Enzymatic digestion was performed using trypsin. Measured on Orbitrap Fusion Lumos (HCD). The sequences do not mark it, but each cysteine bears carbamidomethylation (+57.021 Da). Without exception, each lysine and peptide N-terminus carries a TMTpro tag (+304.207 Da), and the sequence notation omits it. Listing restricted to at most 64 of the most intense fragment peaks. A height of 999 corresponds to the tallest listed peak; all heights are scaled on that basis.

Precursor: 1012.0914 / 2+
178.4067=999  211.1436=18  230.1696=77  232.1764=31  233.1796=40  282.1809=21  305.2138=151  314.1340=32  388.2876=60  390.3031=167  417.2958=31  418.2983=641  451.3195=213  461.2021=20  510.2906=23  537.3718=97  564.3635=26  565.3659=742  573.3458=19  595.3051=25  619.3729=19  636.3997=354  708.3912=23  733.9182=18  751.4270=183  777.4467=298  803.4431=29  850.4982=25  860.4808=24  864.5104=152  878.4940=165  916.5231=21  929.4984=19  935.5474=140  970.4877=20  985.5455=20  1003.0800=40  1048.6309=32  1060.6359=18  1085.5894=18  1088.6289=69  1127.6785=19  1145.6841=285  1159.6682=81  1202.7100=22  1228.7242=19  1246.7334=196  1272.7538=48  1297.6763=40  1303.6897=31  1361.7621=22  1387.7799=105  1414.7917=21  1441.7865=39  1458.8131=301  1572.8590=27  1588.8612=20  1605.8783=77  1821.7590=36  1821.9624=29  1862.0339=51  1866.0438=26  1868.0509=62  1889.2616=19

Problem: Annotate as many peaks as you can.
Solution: y(1) at 451.3195 | y(3) at 636.3997 | y(4) at 751.4270 | y(5) at 864.5104 | y(6) at 935.5474 | y(7) at 1048.6309 | y(8) at 1145.6841 | y(8) 2+ at 573.3458 | y(9) at 1246.7334 | y(10) at 1361.7621 | y(12) at 1605.8783 | y(12) 2+ at 803.4431 | b(1) at 418.2983 | b(2) at 565.3659 | b(4) at 777.4467 | b(5) at 878.4940 | b(7) at 1088.6289 | b(8) at 1159.6682 | b(9) at 1272.7538 | b(10) at 1387.7799 | b(11) at 1458.8131 | b(12) at 1572.8590 | y(3)-NH3 at 619.3729 | y(8)-H2O at 1127.6785 | y(9)-H2O at 1228.7242 | y(11)-NH3 at 1441.7865 | y(12)-NH3 at 1588.8612 | b(5)-H2O at 860.4808 | a(1) at 390.3031 | a(2) at 537.3718 | a(5) at 850.4982 | a(7) at 1060.6359 | p-H2O 2+ at 1003.0800 | internal PL at 211.1436 | internal PLA at 282.1809 | internal PDT at 314.1340 | internal FPDT at 461.2021 | internal PLALD at 510.2906 | internal PDTPLA at 595.3051 | intact tag at 305.2138

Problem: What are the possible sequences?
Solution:
#1 LFPDTPLALDANK [very strong, 99%]